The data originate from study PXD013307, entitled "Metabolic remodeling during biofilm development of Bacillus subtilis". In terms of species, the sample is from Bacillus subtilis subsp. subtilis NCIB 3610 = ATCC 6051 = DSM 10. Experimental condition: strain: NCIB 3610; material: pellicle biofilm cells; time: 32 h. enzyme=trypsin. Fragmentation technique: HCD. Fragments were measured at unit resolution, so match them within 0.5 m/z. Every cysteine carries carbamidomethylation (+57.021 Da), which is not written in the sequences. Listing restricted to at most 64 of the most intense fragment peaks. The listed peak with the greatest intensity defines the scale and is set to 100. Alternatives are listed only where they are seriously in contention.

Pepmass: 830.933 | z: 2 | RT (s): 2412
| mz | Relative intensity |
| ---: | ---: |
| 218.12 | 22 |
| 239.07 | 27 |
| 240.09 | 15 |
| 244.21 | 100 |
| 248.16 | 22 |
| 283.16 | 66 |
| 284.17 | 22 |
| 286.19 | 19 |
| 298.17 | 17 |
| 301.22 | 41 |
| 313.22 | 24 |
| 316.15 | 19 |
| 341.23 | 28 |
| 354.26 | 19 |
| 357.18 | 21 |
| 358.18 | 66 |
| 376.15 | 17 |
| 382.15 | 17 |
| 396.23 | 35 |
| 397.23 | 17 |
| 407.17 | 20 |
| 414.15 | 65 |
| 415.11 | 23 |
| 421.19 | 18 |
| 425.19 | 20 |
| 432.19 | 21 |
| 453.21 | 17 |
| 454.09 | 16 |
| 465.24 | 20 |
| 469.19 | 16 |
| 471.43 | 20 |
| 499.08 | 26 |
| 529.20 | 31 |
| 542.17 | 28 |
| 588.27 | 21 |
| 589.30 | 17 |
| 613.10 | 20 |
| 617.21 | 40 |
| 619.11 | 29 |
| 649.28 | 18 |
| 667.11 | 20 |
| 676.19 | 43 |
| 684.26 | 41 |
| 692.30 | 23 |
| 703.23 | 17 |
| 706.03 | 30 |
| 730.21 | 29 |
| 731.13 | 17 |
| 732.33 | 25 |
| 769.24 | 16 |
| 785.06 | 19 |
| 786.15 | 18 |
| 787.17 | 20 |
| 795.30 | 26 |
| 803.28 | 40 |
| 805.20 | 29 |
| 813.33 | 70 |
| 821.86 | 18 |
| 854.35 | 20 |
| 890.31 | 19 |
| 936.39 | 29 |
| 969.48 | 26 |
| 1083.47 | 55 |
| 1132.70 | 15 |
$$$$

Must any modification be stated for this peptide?
No, there is none to report.

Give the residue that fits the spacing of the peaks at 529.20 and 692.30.
gap=163.10; residue=tyrosine (Y); residue mass=163.06

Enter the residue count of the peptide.
Residues: 16.

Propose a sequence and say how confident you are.
DGKIDYDAVAAAINPK (confidence 99%)

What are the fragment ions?
244.21 -> y2, 283.16 -> b3-H2O, 301.22 -> b3, 358.18 -> y3, 396.23 -> b4-H2O, 414.15 -> b4, 415.11 -> b4 isotope, 453.21 -> y4-H2O, 471.43 -> y4, 529.20 -> b5, 542.17 -> y5, 684.26 -> y7, 692.30 -> b6, 821.86 -> precursor-H2O++, 854.35 -> y9, 969.48 -> y10, 1132.70 -> y11

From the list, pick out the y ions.
y2, y3, y4, y5, y7, y9, y10 and y11.